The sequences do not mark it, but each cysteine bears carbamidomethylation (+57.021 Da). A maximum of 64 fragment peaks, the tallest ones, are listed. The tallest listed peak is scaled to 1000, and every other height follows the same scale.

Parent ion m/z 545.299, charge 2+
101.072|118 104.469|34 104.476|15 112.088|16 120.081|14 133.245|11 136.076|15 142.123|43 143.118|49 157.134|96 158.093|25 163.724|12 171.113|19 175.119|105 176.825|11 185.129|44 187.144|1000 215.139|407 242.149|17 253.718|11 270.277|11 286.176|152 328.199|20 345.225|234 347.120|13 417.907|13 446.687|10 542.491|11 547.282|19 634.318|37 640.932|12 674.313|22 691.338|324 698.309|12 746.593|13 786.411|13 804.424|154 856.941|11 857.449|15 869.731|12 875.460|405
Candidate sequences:
1. TIALGSSDGLR	99%
Modifications: none; Molecular formula: C45H80N14O17; Monoisotopic mass: 1088.5826 Da; Protein: ATP synthase subunit beta (atpD, Q7WEM9); Protein's organism: Bordetella bronchiseptica; Measured neutral mass: 1088.583 Da; Stretches of unproven order: T1-I2, S7-D8, G9-L10
Annotated peaks:
101.072|118(?) 104.469|34(?) 104.476|15(?) 112.088|16(R-NH3 immonium) 120.081|14(?) 133.245|11(?) 136.076|15(?) 142.123|43(?) 143.118|49(internal LG-CO) 157.134|96(internal IA-CO) 158.093|25(y1-NH3) 163.724|12(?) 171.113|19(internal LG) 175.119|105(y1) 176.825|11(?) 185.129|44(internal IA) 187.144|1000(a2) 215.139|407(b2) 242.149|17(internal ALG) 253.718|11(?) 270.277|11(?) 286.176|152(b3) 328.199|20(y3-NH3) 345.225|234(y3) 347.120|13(internal GSSD) 417.907|13(?) 446.687|10(?) 542.491|11(?) 547.282|19(y5) 634.318|37(y6) 640.932|12(?) 674.313|22(y7-NH3) 691.338|324(y7) 698.309|12(?) 746.593|13(?) 786.411|13(y8-H2O) 804.424|154(y8) 856.941|11(?) 857.449|15(y9-H2O) 869.731|12(?) 875.460|405(y9)

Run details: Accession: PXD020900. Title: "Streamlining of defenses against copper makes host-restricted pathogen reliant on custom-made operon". Species of origin: Bordetella bronchiseptica. Recorded for this sample: material: cells; medium: Stainer-Scholte medium. The protein sample was treated with trypsin for digestion. Instrument | Q Exactive.